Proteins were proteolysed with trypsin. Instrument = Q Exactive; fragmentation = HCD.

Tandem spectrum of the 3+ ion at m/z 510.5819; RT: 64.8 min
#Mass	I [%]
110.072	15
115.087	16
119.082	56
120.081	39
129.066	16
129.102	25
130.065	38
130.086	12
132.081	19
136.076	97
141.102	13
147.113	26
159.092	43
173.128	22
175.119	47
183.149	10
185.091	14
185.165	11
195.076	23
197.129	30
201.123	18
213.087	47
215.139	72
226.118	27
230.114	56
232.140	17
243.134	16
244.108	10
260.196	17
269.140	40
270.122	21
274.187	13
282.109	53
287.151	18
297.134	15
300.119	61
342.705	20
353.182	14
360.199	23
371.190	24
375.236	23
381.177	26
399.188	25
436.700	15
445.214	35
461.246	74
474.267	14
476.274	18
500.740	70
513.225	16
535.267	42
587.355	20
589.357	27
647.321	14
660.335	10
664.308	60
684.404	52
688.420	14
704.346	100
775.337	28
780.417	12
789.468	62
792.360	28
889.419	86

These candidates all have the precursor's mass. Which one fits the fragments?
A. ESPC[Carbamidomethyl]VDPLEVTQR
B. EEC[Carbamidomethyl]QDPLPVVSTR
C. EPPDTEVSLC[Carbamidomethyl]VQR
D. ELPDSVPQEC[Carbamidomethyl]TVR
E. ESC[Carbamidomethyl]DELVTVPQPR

D; ELPDSVPQEC[Carbamidomethyl]TVR. Matches among the b and y ions: 1 for A, 1 for B, 1 for C, 9 for D and 1 for E.

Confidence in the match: 0.99
Marked peaks: 175.119: y1; 215.139: a2; 243.134: b2; 274.187: y2; 282.109: internal PDS-18; 300.119: internal PDS; 375.236: y3; 399.188: internal PDSV; 436.700: y7-17^2+; 445.214: y7^2+; 535.267: y4; 664.308: y5; 775.337: y6-17; 792.360: y6; 889.419: y7
Probably co-isolated: QWGWTQGR, 2+, precursor 509.75. Ions: 232.140: y2; 360.199: y3; 461.246: y4; 647.321: y5; 704.346: y6